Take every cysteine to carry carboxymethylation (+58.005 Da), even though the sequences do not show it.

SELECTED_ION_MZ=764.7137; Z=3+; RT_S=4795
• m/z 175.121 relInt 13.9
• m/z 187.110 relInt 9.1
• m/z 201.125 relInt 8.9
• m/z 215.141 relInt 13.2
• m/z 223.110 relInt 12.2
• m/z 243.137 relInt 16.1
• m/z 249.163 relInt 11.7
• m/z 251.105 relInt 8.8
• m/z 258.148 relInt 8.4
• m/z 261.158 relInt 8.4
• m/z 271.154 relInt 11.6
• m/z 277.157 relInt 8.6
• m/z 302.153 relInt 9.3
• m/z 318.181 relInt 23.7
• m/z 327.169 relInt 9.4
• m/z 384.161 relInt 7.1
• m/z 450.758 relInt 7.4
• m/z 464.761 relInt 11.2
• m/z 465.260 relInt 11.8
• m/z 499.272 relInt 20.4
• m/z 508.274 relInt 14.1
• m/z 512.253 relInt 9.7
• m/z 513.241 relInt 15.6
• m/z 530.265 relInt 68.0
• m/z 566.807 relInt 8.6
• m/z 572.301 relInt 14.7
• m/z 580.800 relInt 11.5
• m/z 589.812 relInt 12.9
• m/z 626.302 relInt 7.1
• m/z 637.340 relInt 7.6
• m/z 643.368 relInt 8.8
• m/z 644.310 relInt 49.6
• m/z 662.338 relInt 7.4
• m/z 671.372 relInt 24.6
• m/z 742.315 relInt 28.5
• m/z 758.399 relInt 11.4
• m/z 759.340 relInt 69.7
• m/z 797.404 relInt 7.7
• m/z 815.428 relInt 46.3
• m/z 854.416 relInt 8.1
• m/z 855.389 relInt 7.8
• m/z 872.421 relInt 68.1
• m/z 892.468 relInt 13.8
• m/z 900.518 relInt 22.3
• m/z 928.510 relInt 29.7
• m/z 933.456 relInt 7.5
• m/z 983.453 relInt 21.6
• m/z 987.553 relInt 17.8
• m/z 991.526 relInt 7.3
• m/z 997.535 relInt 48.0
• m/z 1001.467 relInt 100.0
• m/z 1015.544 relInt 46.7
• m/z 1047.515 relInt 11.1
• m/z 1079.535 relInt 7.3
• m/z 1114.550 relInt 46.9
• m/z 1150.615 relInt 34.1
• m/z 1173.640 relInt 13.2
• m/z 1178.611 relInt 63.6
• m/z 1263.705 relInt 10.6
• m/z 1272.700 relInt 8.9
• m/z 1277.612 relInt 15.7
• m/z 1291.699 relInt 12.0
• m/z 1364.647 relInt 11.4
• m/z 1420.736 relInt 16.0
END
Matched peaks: 187.11 -> int. VS, 201.13 -> int. LS, 215.14 -> int. LE-CO, 223.11 -> int. SY-CO, 243.14 -> int. LE, 249.16 -> int. YL-CO, 251.11 -> int. SY, 258.15 -> int. SGL, 261.16 -> y(2), 271.15 -> b(3), 277.16 -> int. YL, 302.15 -> int. PGF, 318.18 -> y(3), 464.76 -> b(10)++, 465.26 -> b(10)++ isotope, 499.27 -> b(11)-H2O++, 508.27 -> b(11)++, 512.25 -> y(5)-H2O, 513.24 -> y(5)-NH3, 530.27 -> y(5), 572.30 -> b(6), 580.80 -> b(12)-H2O++, 589.81 -> b(12)++, 626.30 -> y(6)-H2O, 637.34 -> b(13)-H2O++, 644.31 -> y(6), 671.37 -> b(7), 742.32 -> y(7)-NH3, 758.40 -> b(8), 759.34 -> y(7), 797.40 -> b(9)-H2O, 815.43 -> b(9), 854.42 -> y(8)-H2O, 855.39 -> y(8)-NH3, 872.42 -> y(8), 900.52 -> a(10), 928.51 -> b(10), 983.45 -> y(9)-H2O, 987.55 -> a(11), 997.54 -> b(11)-H2O, 1001.47 -> y(9), 1015.54 -> b(11), 1114.55 -> y(10), 1150.62 -> a(12), 1178.61 -> b(12), 1263.71 -> a(13), 1277.61 -> y(11), 1291.70 -> b(13), 1364.65 -> y(12), 1420.74 -> b(14)
Candidates, best first:
1. GGRPGFVSGLSYLELDNPDGNK	0.99
Molecular formula: C100H154N28O34
Calculated monoisotopic mass: 2291.1182 Da
Precursor error: +0.5 ppm
Share of listed intensity explained: 90%
Bonds covered: 15 of 21
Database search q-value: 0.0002
Precursor neutral mass: 2291.119 Da

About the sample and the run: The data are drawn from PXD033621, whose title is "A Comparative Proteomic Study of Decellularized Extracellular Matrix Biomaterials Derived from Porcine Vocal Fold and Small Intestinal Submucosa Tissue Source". Source species: Sus scrofa. Sample conditions: material: small intestinal submucosa; treatment: decellularized (commercial). Digestion enzyme: trypsin. Measurements were performed with Orbitrap Fusion as the instrument.